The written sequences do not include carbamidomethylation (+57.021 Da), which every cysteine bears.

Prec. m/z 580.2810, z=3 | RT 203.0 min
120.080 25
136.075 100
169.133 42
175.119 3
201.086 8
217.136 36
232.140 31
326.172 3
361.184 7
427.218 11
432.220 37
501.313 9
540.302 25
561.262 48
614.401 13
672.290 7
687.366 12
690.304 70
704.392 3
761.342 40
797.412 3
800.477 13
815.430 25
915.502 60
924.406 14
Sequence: TPDLLFQYAEEAEGR
Confidence: very strong
Mods: none
Formula: C77H115N19O27
Monoisotopic mass: 1737.8210 Da
Mass error: +0.1 ppm
Cleavages seen: 11 of 14
Neutral mass: 1737.821 Da
Residues whose order the peaks leave open: T1-L4
Annotation: 120.08 imm. F, 136.08 imm. Y, 175.12 y1, 201.09 AE internal, 232.14 y2, 326.17 PDL internal, 361.18 y3, 427.22 b4, 432.22 y4, 540.30 b5, 561.26 y5, 672.29 y6-H2O, 687.37 b6, 690.30 y6, 761.34 y7, 797.41 b7-H2O, 815.43 b7, 924.41 y8

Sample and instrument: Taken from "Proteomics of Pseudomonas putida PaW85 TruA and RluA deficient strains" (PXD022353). Species: Pseudomonas putida KT2440. The sample: strain: PaW85 (KT2440 isogenic); material: whole cells; genotype: wild type; medium: M9 glucose + casamino acids; time: mid-log phase. The peptides result from digestion with trypsin. The spectra were recorded on LTQ Orbitrap XL.